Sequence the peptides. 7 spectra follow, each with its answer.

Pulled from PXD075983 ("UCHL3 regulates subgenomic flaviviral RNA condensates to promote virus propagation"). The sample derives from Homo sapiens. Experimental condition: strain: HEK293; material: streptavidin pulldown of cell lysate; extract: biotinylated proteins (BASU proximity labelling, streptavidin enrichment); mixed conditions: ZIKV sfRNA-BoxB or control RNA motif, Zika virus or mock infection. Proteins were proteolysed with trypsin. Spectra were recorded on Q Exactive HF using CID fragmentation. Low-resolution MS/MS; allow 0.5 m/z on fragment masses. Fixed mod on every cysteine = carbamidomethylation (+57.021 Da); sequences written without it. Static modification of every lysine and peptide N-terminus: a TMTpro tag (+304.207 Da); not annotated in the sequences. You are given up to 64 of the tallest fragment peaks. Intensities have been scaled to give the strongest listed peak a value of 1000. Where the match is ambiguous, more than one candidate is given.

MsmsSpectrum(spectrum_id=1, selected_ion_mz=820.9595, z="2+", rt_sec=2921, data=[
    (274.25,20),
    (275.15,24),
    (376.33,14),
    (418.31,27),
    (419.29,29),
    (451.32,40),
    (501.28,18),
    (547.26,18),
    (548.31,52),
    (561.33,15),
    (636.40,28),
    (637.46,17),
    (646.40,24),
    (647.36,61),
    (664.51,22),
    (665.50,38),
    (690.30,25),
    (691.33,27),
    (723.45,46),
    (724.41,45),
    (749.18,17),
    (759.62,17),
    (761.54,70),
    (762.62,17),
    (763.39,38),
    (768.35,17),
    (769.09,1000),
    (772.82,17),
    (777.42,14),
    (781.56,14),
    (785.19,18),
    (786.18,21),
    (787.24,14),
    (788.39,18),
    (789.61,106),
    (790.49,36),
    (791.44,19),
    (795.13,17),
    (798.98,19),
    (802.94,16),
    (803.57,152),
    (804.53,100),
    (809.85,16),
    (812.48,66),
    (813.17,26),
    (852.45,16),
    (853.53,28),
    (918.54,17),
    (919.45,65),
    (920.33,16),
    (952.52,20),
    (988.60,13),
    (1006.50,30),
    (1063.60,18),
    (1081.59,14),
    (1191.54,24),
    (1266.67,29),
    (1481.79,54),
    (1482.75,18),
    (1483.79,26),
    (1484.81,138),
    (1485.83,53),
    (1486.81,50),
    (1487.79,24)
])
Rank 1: AGQEVESGQK
Confidence: 90%
Modifications: only the fixed ones; Formula: C57[13C]14H119N15[15N]4O24; Calculated monoisotopic mass: 1639.9026 Da; Error: +1.1 ppm; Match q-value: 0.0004
Assigned peaks:
m/z 451.32: y1
m/z 636.40: y3
m/z 690.30: b4
m/z 723.45: y4
m/z 761.54: a5
m/z 789.61: b5
m/z 790.49: b5 isotope
m/z 1191.54: y8-17

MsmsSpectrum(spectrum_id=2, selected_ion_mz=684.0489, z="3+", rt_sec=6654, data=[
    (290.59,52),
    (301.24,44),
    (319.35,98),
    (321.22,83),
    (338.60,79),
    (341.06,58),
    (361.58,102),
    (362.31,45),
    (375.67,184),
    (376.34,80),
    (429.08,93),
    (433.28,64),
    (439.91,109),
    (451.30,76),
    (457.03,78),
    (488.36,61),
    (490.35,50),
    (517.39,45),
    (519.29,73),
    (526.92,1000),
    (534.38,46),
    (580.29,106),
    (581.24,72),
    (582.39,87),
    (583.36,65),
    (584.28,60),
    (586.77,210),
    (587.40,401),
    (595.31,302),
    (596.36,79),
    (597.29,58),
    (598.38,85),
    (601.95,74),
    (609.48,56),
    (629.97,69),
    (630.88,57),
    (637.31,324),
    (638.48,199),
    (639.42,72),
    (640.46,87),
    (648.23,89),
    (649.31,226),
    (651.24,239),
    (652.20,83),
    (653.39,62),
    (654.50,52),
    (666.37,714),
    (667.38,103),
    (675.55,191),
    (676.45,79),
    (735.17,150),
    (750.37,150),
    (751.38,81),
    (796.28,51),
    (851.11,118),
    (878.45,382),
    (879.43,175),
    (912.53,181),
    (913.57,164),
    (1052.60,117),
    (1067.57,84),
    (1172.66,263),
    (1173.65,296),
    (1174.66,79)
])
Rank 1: QM(ox)GLQPYPEILVVSR
Confidence: 99%
Modifications: oxidation on M2; Formula: C86[13C]7H153N21[15N]2O26S; Calculated monoisotopic mass: 2049.1253 Da; Error: -0.2 ppm; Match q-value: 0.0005
Assigned peaks:
m/z 319.35: b3^2+
m/z 375.67: b4^2+
m/z 433.28: b1
m/z 439.91: b5^2+
m/z 457.03: y8^2+
m/z 580.29: b2
m/z 586.77: y10^2+
m/z 637.31: b3
m/z 651.24: y11^2+
m/z 750.37: b4
m/z 751.38: b4 isotope
m/z 878.45: b5
m/z 879.43: b5 isotope
m/z 912.53: y8
m/z 1172.66: y10

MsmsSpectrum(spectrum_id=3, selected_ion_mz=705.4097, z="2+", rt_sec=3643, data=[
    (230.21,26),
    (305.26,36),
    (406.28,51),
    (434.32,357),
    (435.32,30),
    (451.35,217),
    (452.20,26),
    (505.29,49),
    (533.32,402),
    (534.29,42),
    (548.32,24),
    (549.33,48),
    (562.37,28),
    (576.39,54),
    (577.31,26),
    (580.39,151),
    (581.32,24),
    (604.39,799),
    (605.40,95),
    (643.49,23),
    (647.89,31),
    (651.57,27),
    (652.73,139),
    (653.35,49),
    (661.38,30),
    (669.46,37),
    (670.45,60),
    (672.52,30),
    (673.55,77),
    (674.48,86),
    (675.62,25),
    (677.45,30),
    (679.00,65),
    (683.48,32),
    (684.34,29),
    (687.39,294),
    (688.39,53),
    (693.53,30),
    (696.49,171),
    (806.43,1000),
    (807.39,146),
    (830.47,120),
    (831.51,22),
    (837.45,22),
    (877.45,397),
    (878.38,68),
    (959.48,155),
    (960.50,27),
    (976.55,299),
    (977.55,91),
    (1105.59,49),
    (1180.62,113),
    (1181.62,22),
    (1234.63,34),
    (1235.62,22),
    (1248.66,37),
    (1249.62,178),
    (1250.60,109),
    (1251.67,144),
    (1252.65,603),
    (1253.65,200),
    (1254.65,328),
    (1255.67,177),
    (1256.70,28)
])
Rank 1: EVAPEEK
Confidence: 95%
Modifications: only the fixed ones; Formula: C50[13C]14H106N10[15N]4O20; Calculated monoisotopic mass: 1408.8059 Da; Error: -0.7 ppm; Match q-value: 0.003
Assigned peaks:
m/z 406.28: a1
m/z 434.32: b1
m/z 435.32: b1 isotope
m/z 451.35: y1
m/z 452.20: y1 isotope
m/z 505.29: a2
m/z 533.32: b2
m/z 534.29: b2 isotope
m/z 562.37: y2-18
m/z 576.39: a3
m/z 580.39: y2
m/z 581.32: y2 isotope
m/z 604.39: b3
m/z 605.40: b3 isotope
m/z 683.48: b4-18
m/z 696.49: precursor-18^2+
m/z 806.43: y4
m/z 807.39: y4 isotope
m/z 830.47: b5
m/z 831.51: b5 isotope
m/z 877.45: y5
m/z 878.38: y5 isotope
m/z 959.48: b6
m/z 960.50: b6 isotope
m/z 976.55: y6
m/z 977.55: y6 isotope

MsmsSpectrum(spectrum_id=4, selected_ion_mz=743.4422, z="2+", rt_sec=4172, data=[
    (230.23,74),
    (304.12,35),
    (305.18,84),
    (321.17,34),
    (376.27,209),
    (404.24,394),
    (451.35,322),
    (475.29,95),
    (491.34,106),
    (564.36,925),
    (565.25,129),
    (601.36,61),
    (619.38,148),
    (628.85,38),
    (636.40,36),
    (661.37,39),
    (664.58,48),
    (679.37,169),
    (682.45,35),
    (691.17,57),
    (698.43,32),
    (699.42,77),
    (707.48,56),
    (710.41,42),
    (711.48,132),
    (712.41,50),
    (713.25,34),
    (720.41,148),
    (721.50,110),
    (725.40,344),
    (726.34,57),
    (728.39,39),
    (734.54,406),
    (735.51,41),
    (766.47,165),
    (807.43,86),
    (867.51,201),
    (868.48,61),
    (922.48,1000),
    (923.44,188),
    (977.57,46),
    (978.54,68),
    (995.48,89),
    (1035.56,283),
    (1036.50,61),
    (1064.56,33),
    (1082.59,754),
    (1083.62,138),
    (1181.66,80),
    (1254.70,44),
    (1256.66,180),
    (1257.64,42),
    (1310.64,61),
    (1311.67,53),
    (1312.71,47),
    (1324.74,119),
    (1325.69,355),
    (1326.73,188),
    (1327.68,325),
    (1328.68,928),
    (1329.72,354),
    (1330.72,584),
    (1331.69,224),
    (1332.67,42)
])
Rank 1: VSQTSDLK
Confidence: 99%
Modifications: only the fixed ones; Formula: C52[13C]14H114N12[15N]4O21; Calculated monoisotopic mass: 1484.8696 Da; Error: +0.2 ppm; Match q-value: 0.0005
Assigned peaks:
m/z 376.27: a1
m/z 404.24: b1
m/z 451.35: y1
m/z 491.34: b2
m/z 564.36: y2
m/z 565.25: y2 isotope
m/z 601.36: b3-18
m/z 619.38: b3
m/z 661.37: y3-18
m/z 679.37: y3
m/z 720.41: b4
m/z 734.54: precursor-18^2+
m/z 766.47: y4
m/z 807.43: b5
m/z 867.51: y5
m/z 868.48: y5 isotope
m/z 922.48: b6
m/z 923.44: b6 isotope
m/z 977.57: y6-18
m/z 978.54: y6-17
m/z 995.48: y6
m/z 1035.56: b7
m/z 1036.50: b7 isotope
m/z 1064.56: y7-18
m/z 1082.59: y7
m/z 1083.62: y7 isotope

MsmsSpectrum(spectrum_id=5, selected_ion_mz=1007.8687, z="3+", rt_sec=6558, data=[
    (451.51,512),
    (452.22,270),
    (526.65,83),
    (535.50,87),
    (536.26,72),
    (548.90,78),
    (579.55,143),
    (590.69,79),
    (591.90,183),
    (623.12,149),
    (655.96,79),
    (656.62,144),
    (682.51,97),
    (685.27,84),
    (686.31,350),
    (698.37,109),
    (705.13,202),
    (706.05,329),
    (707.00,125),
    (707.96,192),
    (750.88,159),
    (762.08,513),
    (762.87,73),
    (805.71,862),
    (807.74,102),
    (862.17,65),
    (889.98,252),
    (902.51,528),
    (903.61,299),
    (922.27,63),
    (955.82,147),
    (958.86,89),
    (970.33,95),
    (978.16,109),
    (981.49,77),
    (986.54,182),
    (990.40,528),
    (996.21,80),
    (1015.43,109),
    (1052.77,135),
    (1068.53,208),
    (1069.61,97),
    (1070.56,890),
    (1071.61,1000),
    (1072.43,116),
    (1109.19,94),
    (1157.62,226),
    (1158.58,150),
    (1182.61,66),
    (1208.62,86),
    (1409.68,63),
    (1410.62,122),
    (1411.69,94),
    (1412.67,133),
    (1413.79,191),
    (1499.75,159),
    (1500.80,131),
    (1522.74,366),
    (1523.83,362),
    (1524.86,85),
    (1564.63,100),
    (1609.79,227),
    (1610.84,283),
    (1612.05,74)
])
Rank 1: YETPSDAIEVISPASSPAPPQEK
Confidence: 99%
Modifications: only the fixed ones; Formula: C122[13C]14H215N27[15N]4O45; Calculated monoisotopic mass: 3020.5839 Da; Error: +0.1 ppm; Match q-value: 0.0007
Assigned peaks:
m/z 579.55: y8^2+
m/z 655.96: b9^2+
m/z 698.37: b3
m/z 750.88: y12^2+
m/z 762.08: b11^2+
m/z 805.71: b12^2+
m/z 902.51: y5
m/z 903.61: y5 isotope
m/z 1068.53: b7
m/z 1069.61: b7 isotope
m/z 1070.56: y7
m/z 1109.19: b19^2+
m/z 1157.62: y8
m/z 1158.58: y8 isotope
m/z 1409.68: b10
m/z 1412.67: y11
m/z 1499.75: y12
m/z 1500.80: y12 isotope
m/z 1522.74: b11
m/z 1523.83: b11 isotope
m/z 1609.79: b12
m/z 1610.84: b12 isotope

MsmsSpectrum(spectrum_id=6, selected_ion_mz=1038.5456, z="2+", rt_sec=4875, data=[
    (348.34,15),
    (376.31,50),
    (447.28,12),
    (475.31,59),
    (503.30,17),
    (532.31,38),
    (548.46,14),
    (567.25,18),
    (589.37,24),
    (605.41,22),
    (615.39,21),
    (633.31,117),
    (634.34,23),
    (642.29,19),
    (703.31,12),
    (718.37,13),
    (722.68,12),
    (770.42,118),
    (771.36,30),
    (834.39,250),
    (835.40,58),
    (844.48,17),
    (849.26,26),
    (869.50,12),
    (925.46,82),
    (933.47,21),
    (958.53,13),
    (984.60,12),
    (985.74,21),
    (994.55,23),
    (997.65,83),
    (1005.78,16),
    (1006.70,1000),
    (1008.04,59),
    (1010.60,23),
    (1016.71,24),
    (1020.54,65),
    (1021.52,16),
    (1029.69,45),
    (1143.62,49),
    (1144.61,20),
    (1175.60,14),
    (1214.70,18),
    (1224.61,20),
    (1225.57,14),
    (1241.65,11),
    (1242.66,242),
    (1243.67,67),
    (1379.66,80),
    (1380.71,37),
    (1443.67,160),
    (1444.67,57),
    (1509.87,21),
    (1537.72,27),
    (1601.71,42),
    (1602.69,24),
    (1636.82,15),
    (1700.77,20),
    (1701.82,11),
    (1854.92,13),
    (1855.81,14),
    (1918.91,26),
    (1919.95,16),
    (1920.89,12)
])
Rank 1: AVGTPGGGGGGAVPGISAM(ox)SR
Confidence: 99%
Modifications: oxidation on M19; Formula: C80[13C]7H147N25[15N]2O29S; Calculated monoisotopic mass: 2075.0754 Da; Error: +0.6 ppm; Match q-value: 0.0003
Assigned peaks:
m/z 376.31: b1
m/z 447.28: a2
m/z 475.31: b2
m/z 532.31: b3
m/z 567.25: y5
m/z 605.41: a4
m/z 615.39: b4-18
m/z 633.31: b4
m/z 634.34: b4 isotope
m/z 770.42: b6-17
m/z 771.36: b6-17 isotope
m/z 834.39: y8
m/z 835.40: y8 isotope
m/z 844.48: b7
m/z 933.47: y9
m/z 958.53: b9
m/z 997.65: b10-18
m/z 1029.69: precursor-18^2+
m/z 1143.62: b12
m/z 1144.61: b12 isotope
m/z 1224.61: b13-18
m/z 1225.57: b13-18 isotope
m/z 1242.66: b13
m/z 1243.67: b13 isotope
m/z 1379.66: b15-17
m/z 1380.71: b15-17 isotope
m/z 1443.67: y17
m/z 1444.67: y17 isotope
m/z 1509.87: b16
m/z 1601.71: y19
m/z 1602.69: y19 isotope
m/z 1700.77: y20
m/z 1701.82: y20 isotope

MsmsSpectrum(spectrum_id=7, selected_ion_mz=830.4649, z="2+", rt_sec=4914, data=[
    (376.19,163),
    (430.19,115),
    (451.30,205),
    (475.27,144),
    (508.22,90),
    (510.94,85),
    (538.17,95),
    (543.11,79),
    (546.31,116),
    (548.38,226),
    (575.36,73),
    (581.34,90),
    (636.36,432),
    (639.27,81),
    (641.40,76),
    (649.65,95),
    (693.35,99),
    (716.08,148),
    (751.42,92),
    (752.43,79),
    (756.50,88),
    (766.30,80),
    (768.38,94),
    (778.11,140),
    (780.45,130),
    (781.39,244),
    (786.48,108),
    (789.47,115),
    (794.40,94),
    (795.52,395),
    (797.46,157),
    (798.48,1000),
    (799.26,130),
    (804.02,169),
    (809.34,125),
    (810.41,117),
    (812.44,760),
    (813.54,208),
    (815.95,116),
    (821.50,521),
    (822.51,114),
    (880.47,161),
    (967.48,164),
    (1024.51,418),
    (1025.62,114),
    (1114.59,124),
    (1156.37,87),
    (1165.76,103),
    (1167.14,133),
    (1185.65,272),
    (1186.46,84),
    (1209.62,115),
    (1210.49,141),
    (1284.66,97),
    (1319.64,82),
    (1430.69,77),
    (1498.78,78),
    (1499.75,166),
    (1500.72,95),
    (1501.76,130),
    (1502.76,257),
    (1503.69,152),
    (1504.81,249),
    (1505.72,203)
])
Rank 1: AVAFSEDGQK
Confidence: 99%
Modifications: only the fixed ones; Formula: C61[13C]14H120N14[15N]4O23; Calculated monoisotopic mass: 1658.9125 Da; Error: +1.7 ppm; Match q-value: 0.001
Assigned peaks:
m/z 376.19: b1
m/z 451.30: y1
m/z 475.27: b2
m/z 546.31: b3
m/z 636.36: y3
m/z 693.35: b4
m/z 751.42: y4
m/z 780.45: b5
m/z 821.50: precursor-18^2+
m/z 880.47: y5
m/z 967.48: y6
m/z 1024.51: b7
m/z 1025.62: b7 isotope
m/z 1114.59: y7
m/z 1185.65: y8
m/z 1186.46: y8 isotope
m/z 1209.62: b9
m/z 1284.66: y9